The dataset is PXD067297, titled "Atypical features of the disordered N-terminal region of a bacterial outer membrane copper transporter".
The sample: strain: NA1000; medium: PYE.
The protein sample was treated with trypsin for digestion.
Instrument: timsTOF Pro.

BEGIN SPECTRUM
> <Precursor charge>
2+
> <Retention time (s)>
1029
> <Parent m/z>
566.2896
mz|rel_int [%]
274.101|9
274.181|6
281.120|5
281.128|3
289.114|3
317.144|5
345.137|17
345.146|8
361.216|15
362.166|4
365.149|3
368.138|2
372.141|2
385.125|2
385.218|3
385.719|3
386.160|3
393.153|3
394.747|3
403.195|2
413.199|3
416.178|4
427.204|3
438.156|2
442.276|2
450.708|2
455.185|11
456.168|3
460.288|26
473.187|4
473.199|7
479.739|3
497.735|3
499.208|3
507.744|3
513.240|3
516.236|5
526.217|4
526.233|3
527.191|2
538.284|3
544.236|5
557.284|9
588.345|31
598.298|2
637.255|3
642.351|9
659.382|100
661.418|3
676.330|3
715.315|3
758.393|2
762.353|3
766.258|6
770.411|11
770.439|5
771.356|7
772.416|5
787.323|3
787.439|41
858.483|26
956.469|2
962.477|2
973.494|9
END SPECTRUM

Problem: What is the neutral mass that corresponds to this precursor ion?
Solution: A neutral mass of 1130.565 Da follows from (m/z − 1.00728) × 2.

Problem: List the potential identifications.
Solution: GTDAQAQVSVR - 99%

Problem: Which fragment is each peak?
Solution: 659.382 -> y6 | 787.439 -> y7 | 588.345 -> y5 | 460.288 -> y4 | 858.483 -> y8 | 345.137 -> b4 | 361.216 -> y3 | 455.185 -> b5-H2O | 770.411 -> y7-NH3 | 642.351 -> y6-NH3 | 557.284 -> p-H2O 2+ | 973.494 -> y9 | 274.101 -> b3 | 473.199 -> b5 | 771.356 -> b8 | 317.144 -> a4 | 544.236 -> b6 | 516.236 -> a6 | 416.178 -> int TDAQ | 385.719 -> y7-NH3 2+ | 385.218 -> y7-H2O 2+ | 526.233 -> b6-H2O | 456.168 -> b5-NH3 | 956.469 -> y9-NH3 | 442.276 -> y4-H2O

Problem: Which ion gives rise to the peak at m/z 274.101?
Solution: m/z 274.101 is due to b3, that is, the first 3 residues (GTD), charge 1+.

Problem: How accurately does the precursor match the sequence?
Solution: -3.0 ppm, based on a calculated m/z of 566.2913.